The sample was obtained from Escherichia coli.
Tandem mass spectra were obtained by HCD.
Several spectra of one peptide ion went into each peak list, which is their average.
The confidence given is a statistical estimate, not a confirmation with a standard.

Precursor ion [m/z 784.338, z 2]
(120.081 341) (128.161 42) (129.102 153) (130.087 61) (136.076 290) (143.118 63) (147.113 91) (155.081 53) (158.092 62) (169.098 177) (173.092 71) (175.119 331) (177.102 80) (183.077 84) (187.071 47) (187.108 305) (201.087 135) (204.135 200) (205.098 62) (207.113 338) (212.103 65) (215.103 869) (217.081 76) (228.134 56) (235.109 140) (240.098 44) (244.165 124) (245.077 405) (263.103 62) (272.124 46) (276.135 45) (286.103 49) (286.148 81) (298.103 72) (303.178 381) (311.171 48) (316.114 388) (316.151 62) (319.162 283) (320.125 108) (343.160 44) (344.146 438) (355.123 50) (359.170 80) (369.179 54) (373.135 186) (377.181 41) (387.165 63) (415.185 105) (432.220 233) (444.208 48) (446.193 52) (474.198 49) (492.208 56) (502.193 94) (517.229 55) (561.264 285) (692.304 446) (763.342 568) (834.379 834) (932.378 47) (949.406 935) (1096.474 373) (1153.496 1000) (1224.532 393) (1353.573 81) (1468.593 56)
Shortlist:
* VDEAGFDAAMEEQR	0.99
PTMs: none; Monoisotopic mass: 1566.6620 Da; Explained intensity: 78%; Order taken from the database: none
Peak annotations: 120.081: immonium F, 158.092: y1-NH3, 173.092: internal-EA-CO, 175.119: y1, 177.102: internal-GF-CO, 183.077: internal-EA-H2O, 187.071: internal-DA, 187.108: a2, 201.087: internal-EA, 205.098: internal-GF, 215.103: b2, 217.081: internal-DE-CO, 235.109: internal-FD-CO, 245.077: internal-DE, 263.103: internal-FD, 276.135: internal-AGF, 286.148: y2-NH3, 298.103: internal-DEA-H2O, 303.178: y2, 316.114: internal-DEA, 316.151: a3, 320.125: internal-GFD, 344.146: b3, 373.135: internal-DEAG, 415.185: b4, 432.220: y3, 561.264: y4, 692.304: y5, 763.342: y6, 834.379: y7, 932.378: y8-NH3, 949.406: y8, 1096.474: y9, 1153.496: y10, 1224.532: y11, 1353.573: y12, 1468.593: y13